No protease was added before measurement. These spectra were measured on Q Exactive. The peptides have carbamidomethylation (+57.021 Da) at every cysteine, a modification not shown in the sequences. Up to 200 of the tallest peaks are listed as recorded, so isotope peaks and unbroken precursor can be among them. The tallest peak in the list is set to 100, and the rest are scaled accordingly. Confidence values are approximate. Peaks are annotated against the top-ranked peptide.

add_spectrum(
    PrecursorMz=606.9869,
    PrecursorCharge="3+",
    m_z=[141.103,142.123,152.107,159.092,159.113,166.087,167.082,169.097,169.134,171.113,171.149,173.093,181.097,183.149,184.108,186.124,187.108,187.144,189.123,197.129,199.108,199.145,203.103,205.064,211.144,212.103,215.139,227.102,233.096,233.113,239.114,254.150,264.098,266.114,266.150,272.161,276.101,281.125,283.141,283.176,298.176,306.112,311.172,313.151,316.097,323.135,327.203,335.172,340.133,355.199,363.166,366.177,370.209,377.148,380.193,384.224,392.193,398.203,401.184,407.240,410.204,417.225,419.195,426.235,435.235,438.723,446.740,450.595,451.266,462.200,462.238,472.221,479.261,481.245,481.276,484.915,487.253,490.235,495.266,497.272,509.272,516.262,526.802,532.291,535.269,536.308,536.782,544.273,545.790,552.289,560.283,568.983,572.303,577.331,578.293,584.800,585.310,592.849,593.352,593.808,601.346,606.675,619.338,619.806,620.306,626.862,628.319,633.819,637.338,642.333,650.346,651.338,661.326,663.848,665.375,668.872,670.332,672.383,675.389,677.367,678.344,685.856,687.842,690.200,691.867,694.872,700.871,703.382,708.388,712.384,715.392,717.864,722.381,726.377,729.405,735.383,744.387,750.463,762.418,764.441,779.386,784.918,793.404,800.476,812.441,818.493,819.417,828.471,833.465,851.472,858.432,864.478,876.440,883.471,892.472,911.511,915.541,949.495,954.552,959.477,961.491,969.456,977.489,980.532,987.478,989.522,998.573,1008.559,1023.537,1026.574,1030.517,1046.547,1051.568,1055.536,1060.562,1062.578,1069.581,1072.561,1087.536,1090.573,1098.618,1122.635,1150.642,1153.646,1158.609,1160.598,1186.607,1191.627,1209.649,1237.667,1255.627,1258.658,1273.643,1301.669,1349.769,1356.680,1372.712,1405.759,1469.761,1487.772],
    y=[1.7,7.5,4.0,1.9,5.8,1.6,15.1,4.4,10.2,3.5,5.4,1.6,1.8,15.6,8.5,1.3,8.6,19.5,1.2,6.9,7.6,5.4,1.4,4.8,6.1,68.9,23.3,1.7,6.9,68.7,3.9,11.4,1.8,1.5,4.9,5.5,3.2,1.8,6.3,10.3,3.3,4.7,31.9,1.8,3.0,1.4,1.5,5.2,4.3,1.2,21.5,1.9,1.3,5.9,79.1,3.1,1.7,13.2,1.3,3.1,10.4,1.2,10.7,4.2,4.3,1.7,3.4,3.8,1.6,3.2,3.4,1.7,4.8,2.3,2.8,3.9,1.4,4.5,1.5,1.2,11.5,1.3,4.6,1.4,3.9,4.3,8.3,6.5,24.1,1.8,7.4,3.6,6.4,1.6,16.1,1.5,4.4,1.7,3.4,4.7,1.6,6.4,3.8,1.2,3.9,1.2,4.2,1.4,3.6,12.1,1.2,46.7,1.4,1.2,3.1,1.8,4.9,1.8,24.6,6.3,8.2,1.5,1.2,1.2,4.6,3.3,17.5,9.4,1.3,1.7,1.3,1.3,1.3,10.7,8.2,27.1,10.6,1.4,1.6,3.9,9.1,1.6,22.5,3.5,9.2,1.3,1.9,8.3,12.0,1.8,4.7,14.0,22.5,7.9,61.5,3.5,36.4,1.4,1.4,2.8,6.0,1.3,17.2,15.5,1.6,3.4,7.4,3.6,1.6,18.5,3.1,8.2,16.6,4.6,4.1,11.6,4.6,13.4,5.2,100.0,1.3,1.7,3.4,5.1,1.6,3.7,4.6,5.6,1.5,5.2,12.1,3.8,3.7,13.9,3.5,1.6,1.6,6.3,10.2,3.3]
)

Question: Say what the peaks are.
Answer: 187.144: a2; 197.129: b2-H2O; 215.139: b2; 233.113: y2; 254.150: b3-H2O; 272.161: b3; 276.101: int. GM(ox)A; 298.176: int. VPT; 306.112: int. TGM(ox); 311.172: int. PNV; 313.151: int. TPN; 355.199: b4-CH4SO; 377.148: int. TGM(ox)A; 398.203: int. PNVS; 401.184: b4-H2O; 410.204: int. PTPN; 419.195: b4; 426.235: b5-CH4SO; 446.740: b8 2+; 462.238: a5; 472.221: b5-H2O; 490.235: b5; 495.266: b9 2+; 497.272: int. PNVSV; 509.272: int. PTPNV; 536.782: b10-H2O 2+; 545.790: b10 2+; 585.310: b11-H2O 2+; 642.333: b12-H2O 2+; 651.338: b12 2+; 691.867: b13-H2O 2+; 700.871: b13 2+; 729.405: b7-CH4SO; 735.383: b14-H2O 2+; 744.387: b14 2+; 784.918: b15-H2O 2+; 793.404: b7; 828.471: b8-CH4SO; 864.478: a8; 892.472: b8; 989.522: b9; 1026.574: b10-CH4SO; 1062.578: a10; 1072.561: b10-H2O; 1090.573: b10; 1237.667: b12-CH4SO; 1301.669: b12; 1469.761: b14-H2O; 1487.772: b14

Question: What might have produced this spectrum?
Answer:
1) LTGM(ox)AFRVPTPNVSVVD 99%